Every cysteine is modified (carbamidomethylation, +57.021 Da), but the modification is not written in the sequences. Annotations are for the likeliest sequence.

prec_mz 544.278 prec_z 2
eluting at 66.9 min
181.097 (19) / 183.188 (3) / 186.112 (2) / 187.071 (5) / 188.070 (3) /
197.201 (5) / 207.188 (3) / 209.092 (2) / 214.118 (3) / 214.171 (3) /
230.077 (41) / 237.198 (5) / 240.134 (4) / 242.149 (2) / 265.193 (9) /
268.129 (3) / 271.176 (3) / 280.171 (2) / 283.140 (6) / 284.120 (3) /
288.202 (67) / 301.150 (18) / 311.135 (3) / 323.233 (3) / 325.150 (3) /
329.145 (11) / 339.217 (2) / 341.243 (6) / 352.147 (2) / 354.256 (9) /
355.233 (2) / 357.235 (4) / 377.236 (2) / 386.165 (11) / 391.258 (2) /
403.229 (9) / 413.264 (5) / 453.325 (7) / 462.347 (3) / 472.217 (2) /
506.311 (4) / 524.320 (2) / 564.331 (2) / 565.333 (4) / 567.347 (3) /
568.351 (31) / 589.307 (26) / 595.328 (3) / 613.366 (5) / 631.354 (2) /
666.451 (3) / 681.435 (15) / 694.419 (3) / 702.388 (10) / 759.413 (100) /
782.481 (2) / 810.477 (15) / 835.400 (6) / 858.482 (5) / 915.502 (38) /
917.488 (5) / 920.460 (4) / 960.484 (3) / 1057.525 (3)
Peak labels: y2 = 288.202; y3 = 403.229; y4 = 589.307; y5 = 702.388; y6 = 759.413; y7 = 858.482; y8 = 915.502; b2 = 230.077; b3 = 329.145; b4 = 386.165; y2-NH3 = 271.176; b3-H2O = 311.135; a3 = 301.150; internal GVG = 214.118; internal GLWD = 472.217
Interpretation: [Carbamyl]-EGVGLWDIR
ID confidence: very high, 99%
Molecular formula: C48H74N14O15; Calculated monoisotopic mass: 1086.5458 Da; Bonds covered: 7 of 8; From protein: DDB1- and CUL4-associated factor 5 (DCAF5, Q96JK2); Position in protein: 210-218; Residues whose order the peaks leave open: I8-R9

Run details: The sample comes from Homo sapiens. Digestion enzyme: trypsin. MS/MS fragmentation: HCD.